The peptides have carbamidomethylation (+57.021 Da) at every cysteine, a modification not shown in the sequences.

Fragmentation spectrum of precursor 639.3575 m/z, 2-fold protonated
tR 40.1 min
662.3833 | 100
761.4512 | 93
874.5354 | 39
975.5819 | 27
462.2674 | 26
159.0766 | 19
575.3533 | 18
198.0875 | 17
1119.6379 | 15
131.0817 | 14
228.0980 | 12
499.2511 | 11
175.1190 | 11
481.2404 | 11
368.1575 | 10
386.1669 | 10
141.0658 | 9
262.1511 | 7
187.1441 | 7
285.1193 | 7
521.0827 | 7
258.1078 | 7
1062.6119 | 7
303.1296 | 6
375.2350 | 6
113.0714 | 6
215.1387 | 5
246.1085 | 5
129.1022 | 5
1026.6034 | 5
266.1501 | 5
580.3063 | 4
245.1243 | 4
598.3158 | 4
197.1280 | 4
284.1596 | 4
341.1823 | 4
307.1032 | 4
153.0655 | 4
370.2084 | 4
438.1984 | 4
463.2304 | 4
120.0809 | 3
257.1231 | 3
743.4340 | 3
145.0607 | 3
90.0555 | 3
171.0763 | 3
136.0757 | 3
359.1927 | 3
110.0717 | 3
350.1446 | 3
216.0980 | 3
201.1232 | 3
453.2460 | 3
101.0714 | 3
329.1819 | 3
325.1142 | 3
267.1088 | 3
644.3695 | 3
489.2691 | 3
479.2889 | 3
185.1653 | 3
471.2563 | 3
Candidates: {"GTGSTLVSLSLSR": "very high"}
Monoisotopic mass: 1276.6987 Da
Explained intensity: 80%
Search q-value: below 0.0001
Taxon: Myxococcus xanthus
Order taken from the database: G1-T2
Marked peaks: {"662.38": "y6", "761.45": "y7", "874.54": "y8", "975.58": "y9", "462.27": "y4", "159.08": "b2", "575.35": "y5", "198.09": "b3-18", "1119.64": "y11", "131.08": "a2", "228.10": "int(TGS-18)", "499.25": "b6-18", "175.12": "y1", "386.17": "b5-18", "141.07": "b2-18", "262.15": "y2", "187.14": "int(TL-28)", "285.12": "b4-18", "1062.61": "y10", "303.13": "b4", "375.24": "y3", "215.14": "int(TL)", "246.11": "int(TGS)", "245.12": "y2-17", "598.32": "b7-18", "197.13": "int(TL-18)", "743.43": "y7-18", "145.06": "int(GS)", "359.19": "int(GSTL)", "216.10": "b3", "201.12": "int(SL)", "644.37": "y6-18", "479.29": "y9-18^2+"}

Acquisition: Species of origin: Myxococcus xanthus DK 1622. Cells lysed in 2% SLS at 95 °C, reduced (TCEP), alkylated (iodoacetamide), acetone precipitated, trypsin digested, C18 desalted; nanoLC C18 120 min gradient on Q Exactive Plus, data-dependent MS/MS, label-free quantification (iBAQ). Sample conditions: strain: DK1622 derivative. Proteolysis was carried out with trypsin.